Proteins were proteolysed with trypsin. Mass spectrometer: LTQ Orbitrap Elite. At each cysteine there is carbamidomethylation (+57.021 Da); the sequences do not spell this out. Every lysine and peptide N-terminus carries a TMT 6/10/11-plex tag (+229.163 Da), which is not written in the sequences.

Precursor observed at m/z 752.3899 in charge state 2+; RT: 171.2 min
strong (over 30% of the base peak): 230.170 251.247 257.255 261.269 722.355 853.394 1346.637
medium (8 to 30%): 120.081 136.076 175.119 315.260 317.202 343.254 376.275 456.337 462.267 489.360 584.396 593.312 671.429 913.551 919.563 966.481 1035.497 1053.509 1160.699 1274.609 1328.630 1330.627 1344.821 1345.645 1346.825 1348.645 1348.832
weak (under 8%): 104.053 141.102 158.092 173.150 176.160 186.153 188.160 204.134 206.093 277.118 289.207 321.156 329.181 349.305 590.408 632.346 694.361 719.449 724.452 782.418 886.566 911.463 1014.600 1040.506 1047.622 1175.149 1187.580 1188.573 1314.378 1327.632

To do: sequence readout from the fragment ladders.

The precursor m/z of 752.3899 at charge 2+ translates to a neutral mass of 1502.765 Da.

y ions, from the C-terminus, starting at water plus a proton (19.018):
y1 175.119: +156.101 = R
y 782.418: +607.299 = residues not identified by this step
y 911.463: +129.045 = E
y 1040.506: +129.043 = E
y 1187.580: +147.074 = F
Beyond the last y ion, up to the whole peptide (MH+): 316.19 = S with the terminal +229.16

b-ion ladder, read starting at the N-terminus, from a single proton (1.007):
b1 317.202: +316.195 = S with the terminal +229.16
b3 593.312: +276.110 = possibly E + F (order not shown)
b4 722.355: +129.043 = E
b5 853.394: +131.039 = M
b6 966.481: +113.087 = L/I
b7 1053.509: +87.028 = S
From the last b ion to the whole peptide (MH+ - H2O): 432.25 = residues not identified by this step

Across the two ladders, b 1053.509 to the complement of y 175.119: 276.15 = possibly L/I + Y (order not shown)

From these steps alone: SFEEMLS[276.15]R. Any L could be I.

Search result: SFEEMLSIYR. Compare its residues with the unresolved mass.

IY accounts for the 276.15 gap (calc. 276.147).
Total: 1502.764 Da calculated, 1502.765 Da from the precursor.

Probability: 99%
Peak annotations: 104.053 = M immonium, 120.081 = F immonium, 136.076 = Y immonium, 158.092 = y1-NH3+, 175.119 = y1+, 230.170 = cleaved tag, 289.207 = a1+, 317.202 = b1+, 321.156 = y2-NH3+, 593.312 = b3+, 694.361 = a4+, 722.355 = b4+, 782.418 = y6+, 853.394 = b5+, 911.463 = y7+, 966.481 = b6+, 1035.497 = b7-H2O+, 1040.506 = y8+, 1053.509 = b7+, 1187.580 = y9+, 1188.573 = y9+ isotope
Probable second peptide in the scan: ILQSLETLK, 2+, precursor 751.98. Ions: 376.275 = y1+, 456.337 = b2+, 489.360 = y2+, 584.396 = b3+, 590.408 = y3+, 671.429 = b4+, 719.449 = y4+, 913.551 = b6+, 919.563 = y6+, 1014.600 = b7+, 1047.622 = y7+, 1160.699 = y8+